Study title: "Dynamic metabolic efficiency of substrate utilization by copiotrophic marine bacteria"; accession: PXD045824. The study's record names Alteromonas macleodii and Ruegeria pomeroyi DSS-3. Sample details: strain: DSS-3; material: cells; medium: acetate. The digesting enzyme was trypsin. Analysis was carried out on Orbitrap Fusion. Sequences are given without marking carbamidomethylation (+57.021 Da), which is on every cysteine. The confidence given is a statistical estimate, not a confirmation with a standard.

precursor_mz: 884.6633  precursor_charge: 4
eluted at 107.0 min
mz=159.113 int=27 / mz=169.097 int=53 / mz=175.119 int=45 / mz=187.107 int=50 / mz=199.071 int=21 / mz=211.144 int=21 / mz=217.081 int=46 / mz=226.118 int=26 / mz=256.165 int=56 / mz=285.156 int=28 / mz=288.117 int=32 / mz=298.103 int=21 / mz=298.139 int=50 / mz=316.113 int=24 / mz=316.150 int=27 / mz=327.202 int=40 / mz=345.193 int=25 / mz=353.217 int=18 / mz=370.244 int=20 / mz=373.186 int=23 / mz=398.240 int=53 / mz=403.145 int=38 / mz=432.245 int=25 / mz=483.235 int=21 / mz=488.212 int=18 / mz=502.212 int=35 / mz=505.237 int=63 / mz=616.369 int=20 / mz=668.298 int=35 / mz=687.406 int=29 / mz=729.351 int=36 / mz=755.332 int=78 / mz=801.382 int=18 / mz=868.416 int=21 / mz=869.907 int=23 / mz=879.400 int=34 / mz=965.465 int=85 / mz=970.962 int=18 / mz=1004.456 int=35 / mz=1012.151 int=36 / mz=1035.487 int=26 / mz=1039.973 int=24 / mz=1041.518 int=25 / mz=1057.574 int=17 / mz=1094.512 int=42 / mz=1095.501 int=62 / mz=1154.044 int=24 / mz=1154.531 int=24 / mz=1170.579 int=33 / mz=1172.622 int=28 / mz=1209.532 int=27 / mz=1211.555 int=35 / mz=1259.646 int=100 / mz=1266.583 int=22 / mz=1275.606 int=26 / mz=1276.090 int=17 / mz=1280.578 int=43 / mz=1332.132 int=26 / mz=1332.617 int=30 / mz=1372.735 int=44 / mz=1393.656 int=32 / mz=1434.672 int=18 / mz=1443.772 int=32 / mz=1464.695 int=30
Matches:
- VSEADPAGFLQDVQAGPDHHALADEPLSYGGTDR - 99%
Formula: C152H227N43O55 | Calculated mass: 3534.6288 Da | Precursor error: -1.3 ppm | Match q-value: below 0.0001 | Species: Ruegeria pomeroyi | Observed mass: 3534.624 Da
Assignments: a2+ at 159.113, b2-H2O+ at 169.097, y1+ at 175.119, b2+ at 187.107, SE-H2O internal at 199.071, PL internal at 211.144, SE internal at 217.081, PAG internal at 226.118, ALA internal at 256.165, SEA internal at 288.117, EAD-H2O internal at 298.103, b3-H2O+ at 298.139, EAD internal at 316.113, b3+ at 316.150, y3-H2O+ at 373.186, SEAD internal at 403.145, y9++ at 483.235, y5-NH3+ at 488.212, b5+ at 502.212, y5+ at 505.237, y6+ at 668.298, y7+ at 755.332, y15++ at 801.382, y8+ at 868.416, y16++ at 869.907, y9+ at 965.465, y19++ at 1004.456, y29+++ at 1012.151, y20++ at 1039.973, y10+ at 1094.512, y21-NH3++ at 1095.501, y11+ at 1209.532, y24-NH3++ at 1266.583, y12+ at 1280.578, y13+ at 1393.656, b28++ at 1434.672, y14+ at 1464.695